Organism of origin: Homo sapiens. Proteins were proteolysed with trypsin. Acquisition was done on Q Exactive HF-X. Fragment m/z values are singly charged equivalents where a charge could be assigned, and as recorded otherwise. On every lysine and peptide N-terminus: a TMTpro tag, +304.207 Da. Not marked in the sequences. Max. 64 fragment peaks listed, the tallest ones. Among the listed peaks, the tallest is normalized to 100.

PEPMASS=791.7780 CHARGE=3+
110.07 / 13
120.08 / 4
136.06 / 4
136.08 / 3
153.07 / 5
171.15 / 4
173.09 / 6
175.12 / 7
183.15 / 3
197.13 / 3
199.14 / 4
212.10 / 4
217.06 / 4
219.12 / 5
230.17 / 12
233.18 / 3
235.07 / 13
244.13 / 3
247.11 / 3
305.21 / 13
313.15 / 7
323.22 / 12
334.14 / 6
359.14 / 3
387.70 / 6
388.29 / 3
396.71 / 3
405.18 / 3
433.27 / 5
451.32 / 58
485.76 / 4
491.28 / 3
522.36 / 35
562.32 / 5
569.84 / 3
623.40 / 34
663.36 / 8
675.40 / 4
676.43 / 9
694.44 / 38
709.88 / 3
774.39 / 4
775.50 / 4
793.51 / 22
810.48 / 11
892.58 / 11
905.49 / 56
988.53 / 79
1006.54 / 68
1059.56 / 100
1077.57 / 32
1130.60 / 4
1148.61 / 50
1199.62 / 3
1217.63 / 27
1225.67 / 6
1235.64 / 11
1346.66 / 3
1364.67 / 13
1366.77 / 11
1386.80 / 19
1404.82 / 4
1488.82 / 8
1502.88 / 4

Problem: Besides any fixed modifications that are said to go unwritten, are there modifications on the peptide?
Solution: Yes: oxidation on M10.

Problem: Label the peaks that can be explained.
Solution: 1059.56 -> b7-H2O | 988.53 -> b6-H2O | 1006.54 -> b6 | 451.32 -> y1 | 905.49 -> b5 | 1148.61 -> b8 | 694.44 -> y4 | 522.36 -> y2 | 623.40 -> y3 | 1077.57 -> b7 | 1217.63 -> b9-H2O | 793.51 -> y5 | 1364.67 -> b10-H2O | 235.07 -> internal SM[Oxidation] | 305.21 -> cleaved tag | 1235.64 -> b9 | 892.58 -> y6 | 676.43 -> y4-H2O | 663.36 -> b3 | 334.14 -> internal SM[Oxidation]V | 173.09 -> internal TA | 562.32 -> b2 | 433.27 -> b1 | 219.12 -> internal M[Oxidation]V-CO | 171.15 -> internal VV-CO | 217.06 -> internal SM[Oxidation]-H2O | 199.14 -> internal VV | 775.50 -> y5-H2O | 1130.60 -> b8-H2O | 774.39 -> b4-H2O | 247.11 -> internal M[Oxidation]V | 244.13 -> internal TAA | 405.18 -> internal ASM[Oxidation]V

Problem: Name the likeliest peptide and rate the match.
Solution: QETEITAASM[Oxidation]VVVATAK (0.99)